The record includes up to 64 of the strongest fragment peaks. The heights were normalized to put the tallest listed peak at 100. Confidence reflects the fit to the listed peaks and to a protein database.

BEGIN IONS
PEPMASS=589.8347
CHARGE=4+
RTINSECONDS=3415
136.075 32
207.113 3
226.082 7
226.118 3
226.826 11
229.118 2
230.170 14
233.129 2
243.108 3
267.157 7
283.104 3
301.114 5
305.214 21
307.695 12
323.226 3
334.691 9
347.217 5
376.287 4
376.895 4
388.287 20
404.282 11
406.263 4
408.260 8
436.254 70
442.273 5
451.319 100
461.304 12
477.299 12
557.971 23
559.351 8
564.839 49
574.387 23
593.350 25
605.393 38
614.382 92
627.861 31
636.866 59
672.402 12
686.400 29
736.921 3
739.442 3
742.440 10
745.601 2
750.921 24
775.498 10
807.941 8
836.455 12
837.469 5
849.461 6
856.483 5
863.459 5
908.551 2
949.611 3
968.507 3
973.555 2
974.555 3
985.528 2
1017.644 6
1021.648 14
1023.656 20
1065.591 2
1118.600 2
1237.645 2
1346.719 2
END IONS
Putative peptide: (+304.21)-MPYK(+304.21)GSVENGAYK(+304.21)
ID confidence: secure, 99%
Mods: a TMTpro tag on the N-terminus, a TMTpro tag on K4 and a TMTpro tag on K13 | Elemental formula: C88[13C]21H173N19[15N]6O29S | Precursor mass error: +0.8 ppm
Labelled peaks:
136.075	immonium Y
229.118	int(VE)
243.108	int(NGA)
283.104	int(ENG-H2O)
301.114	int(ENG)
305.214	whole tag
307.695	y(2)++
408.260	a(1)
436.254	b(1)
451.319	y(1)
564.839	b(4)++
593.350	b(5)++
614.382	y(2)
627.861	b(6)-H2O++
636.866	b(6)++
686.400	b(7)++
742.440	y(4)
750.921	b(8)++
807.941	b(9)++
836.455	b(10)++
856.483	y(5)
863.459	b(11)-NH3++
968.507	y(6)-NH3
985.528	y(6)

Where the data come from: Digestion enzyme: trypsin. Spectra from Orbitrap Fusion Lumos.